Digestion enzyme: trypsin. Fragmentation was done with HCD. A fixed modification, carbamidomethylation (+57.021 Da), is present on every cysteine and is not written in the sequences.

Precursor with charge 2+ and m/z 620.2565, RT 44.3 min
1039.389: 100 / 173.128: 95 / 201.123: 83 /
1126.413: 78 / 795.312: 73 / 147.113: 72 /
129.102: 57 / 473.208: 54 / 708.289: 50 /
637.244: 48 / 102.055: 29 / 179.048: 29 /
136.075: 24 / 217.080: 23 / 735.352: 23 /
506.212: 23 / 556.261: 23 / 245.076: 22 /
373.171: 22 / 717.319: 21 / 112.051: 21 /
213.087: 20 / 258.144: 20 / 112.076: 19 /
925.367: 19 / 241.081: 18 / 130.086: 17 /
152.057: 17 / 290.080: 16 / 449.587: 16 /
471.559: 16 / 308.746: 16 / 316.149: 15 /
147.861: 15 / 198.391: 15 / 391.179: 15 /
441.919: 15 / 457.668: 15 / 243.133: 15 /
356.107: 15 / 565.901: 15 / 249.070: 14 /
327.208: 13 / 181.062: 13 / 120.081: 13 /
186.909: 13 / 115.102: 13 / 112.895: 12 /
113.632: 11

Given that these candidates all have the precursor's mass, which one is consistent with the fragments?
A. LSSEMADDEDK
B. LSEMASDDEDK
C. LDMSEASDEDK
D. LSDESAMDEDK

Best fit: D
Count of matched b and y ions: 6 for A, 6 for B, 4 for C and 10 for D.

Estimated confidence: 0.99
Matched peaks: imm(E) = 102.055, y1-H2O = 129.102, y1-NH3 = 130.086, y1 = 147.113, a2 = 173.128, b2 = 201.123, int ES = 217.080, int DE = 245.076, b3 = 316.149, y3-H2O = 373.171, y3 = 391.179, y4 = 506.212, y5 = 637.244, y6 = 708.289, y7 = 795.312, y9 = 1039.389, y10 = 1126.413